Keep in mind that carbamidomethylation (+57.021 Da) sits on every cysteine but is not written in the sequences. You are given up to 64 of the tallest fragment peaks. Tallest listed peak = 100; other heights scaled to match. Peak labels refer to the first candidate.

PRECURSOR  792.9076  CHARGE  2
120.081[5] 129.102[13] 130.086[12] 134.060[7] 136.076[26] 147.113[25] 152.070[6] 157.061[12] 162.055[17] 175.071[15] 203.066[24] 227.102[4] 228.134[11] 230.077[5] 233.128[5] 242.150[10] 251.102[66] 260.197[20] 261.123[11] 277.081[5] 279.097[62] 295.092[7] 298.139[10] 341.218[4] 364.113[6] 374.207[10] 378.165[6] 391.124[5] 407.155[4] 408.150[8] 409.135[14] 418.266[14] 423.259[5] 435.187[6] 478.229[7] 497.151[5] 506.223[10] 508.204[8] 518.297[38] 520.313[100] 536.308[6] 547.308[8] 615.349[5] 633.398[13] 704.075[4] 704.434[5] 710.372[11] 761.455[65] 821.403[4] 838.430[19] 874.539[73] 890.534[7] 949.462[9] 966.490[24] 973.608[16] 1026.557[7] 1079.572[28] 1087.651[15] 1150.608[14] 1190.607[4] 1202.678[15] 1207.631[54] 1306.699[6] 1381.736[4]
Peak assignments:
147.113: y1+
260.197: y2+
418.266: y4+
547.308: y5+
710.372: y6+
838.430: y7+
966.490: y8+
1079.572: y9+
1150.608: y10+
1207.631: y11+
1306.699: y12+
279.097: b2+
378.165: b3+
435.187: b4+
506.223: b5+
129.102: y1-H2O+
130.086: y1-NH3+
821.403: y7-NH3+
949.462: y8-NH3+
1190.607: y11-NH3+
251.102: a2+
478.229: a5+
228.134: int VGA
242.150: int LQ
341.218: int VGAL
508.204: int QYES
136.076: immonium Y
Top candidate: DYVGALQQYESALK (90%)
Modifications: none
Precursor mass error: +11.0 ppm
Matched intensity: 46%
Bonds covered: 11 of 13
Precursor neutral mass: 1583.801 Da
Order not fixed by the main ion series: D1-Y2, S11-A12

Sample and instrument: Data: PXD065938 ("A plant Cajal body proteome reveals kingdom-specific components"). Species sampled: Nicotiana benthamiana. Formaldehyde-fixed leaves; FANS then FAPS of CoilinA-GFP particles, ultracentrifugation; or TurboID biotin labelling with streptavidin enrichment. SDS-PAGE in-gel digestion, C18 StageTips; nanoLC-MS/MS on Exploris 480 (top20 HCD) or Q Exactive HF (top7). Experimental condition: material: leaf; extract: streptavidin-enriched biotinylated proteins; treatment: biotin labelling; method: Q Exactive HF, top7; pooled peak list. The protease here was trypsin. Note that fragments of known charge are reported as if singly charged.